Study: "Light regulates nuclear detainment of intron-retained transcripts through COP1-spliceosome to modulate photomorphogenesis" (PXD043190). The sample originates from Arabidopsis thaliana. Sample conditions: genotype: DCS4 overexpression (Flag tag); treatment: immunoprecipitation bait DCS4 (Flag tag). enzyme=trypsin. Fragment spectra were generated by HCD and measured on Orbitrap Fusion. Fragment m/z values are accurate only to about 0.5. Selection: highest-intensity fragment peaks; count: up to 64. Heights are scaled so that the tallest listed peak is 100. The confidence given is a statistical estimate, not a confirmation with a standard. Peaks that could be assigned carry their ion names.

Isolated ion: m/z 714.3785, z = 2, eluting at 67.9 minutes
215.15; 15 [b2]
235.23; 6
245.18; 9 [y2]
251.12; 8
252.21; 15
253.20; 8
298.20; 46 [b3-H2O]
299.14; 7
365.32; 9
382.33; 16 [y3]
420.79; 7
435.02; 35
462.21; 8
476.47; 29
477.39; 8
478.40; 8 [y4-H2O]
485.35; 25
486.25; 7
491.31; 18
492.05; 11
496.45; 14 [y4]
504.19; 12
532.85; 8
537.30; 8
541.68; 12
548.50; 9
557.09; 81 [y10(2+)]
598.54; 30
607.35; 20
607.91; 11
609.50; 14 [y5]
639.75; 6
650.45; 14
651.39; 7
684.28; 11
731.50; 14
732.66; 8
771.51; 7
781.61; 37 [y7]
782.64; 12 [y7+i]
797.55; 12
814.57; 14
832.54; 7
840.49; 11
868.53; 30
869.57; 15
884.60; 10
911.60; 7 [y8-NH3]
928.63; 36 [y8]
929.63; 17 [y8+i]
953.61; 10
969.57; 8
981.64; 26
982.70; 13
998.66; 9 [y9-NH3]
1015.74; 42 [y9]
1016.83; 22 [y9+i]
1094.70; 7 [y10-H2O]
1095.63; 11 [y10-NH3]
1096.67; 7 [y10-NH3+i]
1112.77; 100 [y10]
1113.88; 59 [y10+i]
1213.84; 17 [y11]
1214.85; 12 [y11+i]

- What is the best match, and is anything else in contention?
  LTTPSFGDLNHLI
Reliability: 0.99

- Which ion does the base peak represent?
  m/z 1112.77 is identified as y10, representing the last 10 residues (PSFGDLNHLI), charge 1+.

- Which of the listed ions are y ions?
  y2, y3, y4, y5, y7, y8, y9, y10 and y11.